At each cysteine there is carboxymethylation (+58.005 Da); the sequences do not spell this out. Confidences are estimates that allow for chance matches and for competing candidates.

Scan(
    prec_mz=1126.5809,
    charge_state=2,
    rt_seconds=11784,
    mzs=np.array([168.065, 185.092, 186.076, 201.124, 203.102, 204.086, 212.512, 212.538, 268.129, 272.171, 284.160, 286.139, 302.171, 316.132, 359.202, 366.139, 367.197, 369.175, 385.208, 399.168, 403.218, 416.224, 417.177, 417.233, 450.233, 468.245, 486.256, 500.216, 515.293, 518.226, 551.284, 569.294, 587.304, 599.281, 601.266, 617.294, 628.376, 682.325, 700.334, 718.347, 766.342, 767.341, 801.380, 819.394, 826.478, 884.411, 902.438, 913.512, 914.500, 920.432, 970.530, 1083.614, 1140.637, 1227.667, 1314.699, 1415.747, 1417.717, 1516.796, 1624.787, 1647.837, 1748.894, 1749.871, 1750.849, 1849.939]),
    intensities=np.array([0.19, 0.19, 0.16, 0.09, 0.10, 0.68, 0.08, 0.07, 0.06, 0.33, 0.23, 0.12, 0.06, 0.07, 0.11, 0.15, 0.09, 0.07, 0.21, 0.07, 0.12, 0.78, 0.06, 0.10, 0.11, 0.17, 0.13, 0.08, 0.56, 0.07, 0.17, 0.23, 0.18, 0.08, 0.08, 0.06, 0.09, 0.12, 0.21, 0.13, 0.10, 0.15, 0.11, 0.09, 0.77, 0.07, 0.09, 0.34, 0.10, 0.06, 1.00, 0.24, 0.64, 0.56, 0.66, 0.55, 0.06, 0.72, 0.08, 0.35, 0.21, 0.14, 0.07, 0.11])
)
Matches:
1) TTVTTTMTTSSGLGSPTIVGSPR: 99%
Modifications: none; Molecular formula: C93H162N26O36S; Theoretical neutral mass: 2251.1366 Da; Error: +4.7 ppm; Bonds covered: 19 of 22; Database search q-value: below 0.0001; Taxon: Callithrix jacchus; Observed mass: 2251.147 Da
Identified fragments: 185.092 (b2-H2O), 201.124 (int TV), 203.102 (b2), 268.129 (int SPT-H2O), 272.171 (y2), 284.160 (b3-H2O), 286.139 (int SPT), 302.171 (b3), 359.202 (y3), 385.208 (b4-H2O), 403.218 (b4), 416.224 (y4), 486.256 (b5-H2O), 515.293 (y5), 587.304 (b6-H2O), 628.376 (y6), 718.347 (b7-H2O), 819.394 (b8-H2O), 826.478 (y8), 913.512 (y9), 920.432 (b9-H2O), 970.530 (y10), 1083.614 (y11), 1140.637 (y12), 1227.667 (y13), 1314.699 (y14), 1415.747 (y15), 1516.796 (y16), 1647.837 (y17), 1748.894 (y18), 1849.939 (y19)

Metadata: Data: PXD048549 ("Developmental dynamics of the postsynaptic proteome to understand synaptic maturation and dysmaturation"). Species listed for the study: Callithrix jacchus and Mus musculus. Experimental condition: health: normal; time: adult; extract: postsynaptic density fraction. Digested with trypsin. MS instrument: Q Exactive HF-X | fragmentation: HCD.